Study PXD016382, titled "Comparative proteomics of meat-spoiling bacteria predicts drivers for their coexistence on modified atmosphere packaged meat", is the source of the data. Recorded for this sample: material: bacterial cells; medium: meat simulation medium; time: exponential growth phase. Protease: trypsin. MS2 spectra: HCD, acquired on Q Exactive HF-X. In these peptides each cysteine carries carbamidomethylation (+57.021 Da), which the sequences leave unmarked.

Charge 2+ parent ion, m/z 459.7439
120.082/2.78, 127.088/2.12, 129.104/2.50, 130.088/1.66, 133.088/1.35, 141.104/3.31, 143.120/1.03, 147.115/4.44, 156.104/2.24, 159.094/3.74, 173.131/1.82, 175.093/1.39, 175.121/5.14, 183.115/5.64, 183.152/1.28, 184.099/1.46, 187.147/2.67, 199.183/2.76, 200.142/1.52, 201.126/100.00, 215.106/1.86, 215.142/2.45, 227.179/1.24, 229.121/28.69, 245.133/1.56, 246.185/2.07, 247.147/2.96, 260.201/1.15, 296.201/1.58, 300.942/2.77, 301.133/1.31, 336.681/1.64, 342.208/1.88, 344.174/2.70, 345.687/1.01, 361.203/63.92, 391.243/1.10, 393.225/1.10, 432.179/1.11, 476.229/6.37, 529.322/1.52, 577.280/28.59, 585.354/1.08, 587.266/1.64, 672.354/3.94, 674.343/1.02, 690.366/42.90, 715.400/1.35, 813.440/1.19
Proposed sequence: DLLTDWR (98%)
Chemical formula: C41H63N11O13 | Monoisotopic mass: 917.4607 Da | Precursor error: +13.7 ppm | Explained intensity: 83% | Bond coverage: 5 of 6 | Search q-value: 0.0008 | Precursor neutral mass: 917.473 Da
Fragment ions:
| m/z | ion |
|---|---|
| 159.094 | immonium W |
| 175.121 | y1 |
| 187.147 | int. LT-CO |
| 199.183 | int. LL-CO |
| 201.126 | a2 |
| 215.142 | int. LT |
| 227.179 | int. LL |
| 229.121 | b2 |
| 336.681 | y5-H2O++ |
| 342.208 | b3 |
| 344.174 | y2-NH3 |
| 345.687 | y5++ |
| 361.203 | y2 |
| 393.225 | y6-H2O++ |
| 476.229 | y3 |
| 577.280 | y4 |
| 672.354 | y5-H2O |
| 690.366 | y5 |